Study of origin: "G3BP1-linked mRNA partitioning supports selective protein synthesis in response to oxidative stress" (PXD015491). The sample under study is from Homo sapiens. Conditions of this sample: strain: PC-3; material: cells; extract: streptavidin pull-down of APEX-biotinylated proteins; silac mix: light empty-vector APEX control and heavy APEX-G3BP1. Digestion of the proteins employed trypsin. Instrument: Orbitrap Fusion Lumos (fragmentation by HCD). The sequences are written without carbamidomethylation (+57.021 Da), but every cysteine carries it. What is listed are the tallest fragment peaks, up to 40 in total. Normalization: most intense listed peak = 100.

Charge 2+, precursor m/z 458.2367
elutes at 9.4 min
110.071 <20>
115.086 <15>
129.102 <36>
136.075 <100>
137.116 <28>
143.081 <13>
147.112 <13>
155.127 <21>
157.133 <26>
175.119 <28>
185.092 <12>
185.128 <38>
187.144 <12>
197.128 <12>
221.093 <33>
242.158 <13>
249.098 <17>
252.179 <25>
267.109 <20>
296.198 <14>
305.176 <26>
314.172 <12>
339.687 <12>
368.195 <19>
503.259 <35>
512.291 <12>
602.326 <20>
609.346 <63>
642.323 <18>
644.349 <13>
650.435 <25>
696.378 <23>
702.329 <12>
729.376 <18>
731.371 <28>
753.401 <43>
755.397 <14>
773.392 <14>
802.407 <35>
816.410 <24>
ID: AAEQYTPK[Label:13C(6)15N(2)]
Confidence: 60%
Fragment ions: 155.13 (y(1)), 252.18 (y(2)), 644.35 (y(5)), 773.39 (y(6)), 143.08 (b(2)), 137.12 (y(1)-18), 115.09 (a(2)), 136.08 (Y immonium)